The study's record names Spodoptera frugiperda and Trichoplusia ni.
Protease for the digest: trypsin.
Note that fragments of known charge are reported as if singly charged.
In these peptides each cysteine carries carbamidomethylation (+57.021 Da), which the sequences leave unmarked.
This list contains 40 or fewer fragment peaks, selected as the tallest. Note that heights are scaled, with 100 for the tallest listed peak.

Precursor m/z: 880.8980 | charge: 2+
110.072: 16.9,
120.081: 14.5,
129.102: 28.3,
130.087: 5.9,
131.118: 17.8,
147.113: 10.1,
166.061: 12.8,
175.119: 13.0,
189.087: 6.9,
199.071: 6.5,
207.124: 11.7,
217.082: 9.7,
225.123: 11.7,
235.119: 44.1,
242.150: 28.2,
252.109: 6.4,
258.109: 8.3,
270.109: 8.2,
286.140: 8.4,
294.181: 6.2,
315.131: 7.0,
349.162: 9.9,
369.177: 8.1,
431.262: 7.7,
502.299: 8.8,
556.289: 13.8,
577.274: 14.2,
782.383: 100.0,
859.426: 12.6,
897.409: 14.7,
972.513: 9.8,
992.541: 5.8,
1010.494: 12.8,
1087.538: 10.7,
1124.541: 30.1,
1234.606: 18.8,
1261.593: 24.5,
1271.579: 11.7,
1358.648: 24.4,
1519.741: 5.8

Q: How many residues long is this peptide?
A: Length: 15 residues.

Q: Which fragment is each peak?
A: 175.119 = y1 +R, 556.289 = y4 +AYF, 782.383 = y6 +PE, 897.409 = y7 +D, 1010.494 = y8 +I, 1124.541 = y9 +N, 1261.593 = y10 +H, 1358.648 = y11 +P, 217.082 = b2 +DT, 199.071 = b2-H2O, 270.109 = b3-H2O, 189.087 = a2, 207.124 = int(PH-CO), 235.119 = int(PH), 252.109 = int(HN), 349.162 = int(PHN), 577.274 = int(PHNID), 110.072 = imm H, 120.081 = imm F

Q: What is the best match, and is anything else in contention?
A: DTADPHNIDPEAYFR - 0.99

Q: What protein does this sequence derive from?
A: Protein purity of essence isoform X1 (LOC118262946, A0A9R0DUV4, Spodoptera frugiperda), residues 2623 to 2637; it is shared, with other genes numbering 2.

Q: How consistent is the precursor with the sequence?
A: The theoretical m/z is 880.8974, which gives an error of +0.7 ppm.

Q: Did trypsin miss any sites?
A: The peptide contains none.

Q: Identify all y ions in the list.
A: y1, y4, y6, y7, y8, y9, y10 and y11.